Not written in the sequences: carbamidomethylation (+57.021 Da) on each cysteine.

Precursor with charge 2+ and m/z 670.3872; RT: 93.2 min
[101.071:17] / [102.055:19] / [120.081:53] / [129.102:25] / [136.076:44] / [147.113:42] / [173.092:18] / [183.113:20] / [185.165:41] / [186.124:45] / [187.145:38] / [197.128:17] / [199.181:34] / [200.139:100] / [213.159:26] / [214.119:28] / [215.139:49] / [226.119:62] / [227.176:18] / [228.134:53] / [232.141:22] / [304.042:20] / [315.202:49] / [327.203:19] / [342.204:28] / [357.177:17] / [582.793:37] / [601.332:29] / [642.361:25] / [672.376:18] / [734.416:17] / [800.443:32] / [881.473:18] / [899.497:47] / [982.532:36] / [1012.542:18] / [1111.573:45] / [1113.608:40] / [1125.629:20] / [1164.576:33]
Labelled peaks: {"672.376": "y6", "800.443": "y7 +Q", "899.497": "y8 +V", "1113.608": "y10 +DV", "227.176": "b2 +IL", "342.204": "b3 +D", "199.181": "a2", "101.071": "immonium Q"}
Proposed sequence: ILDVVQQAANLR
Confidence: fairly high, 85%
Error: -1.6 ppm
Cleavages seen: 5 of 11
Precursor neutral mass: 1338.760 Da
Cleavage: one end was not made by the enzyme
Order not shown by the fragments: Q7-R12

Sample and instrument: The protease used was trypsin. The spectra were recorded with HCD fragmentation.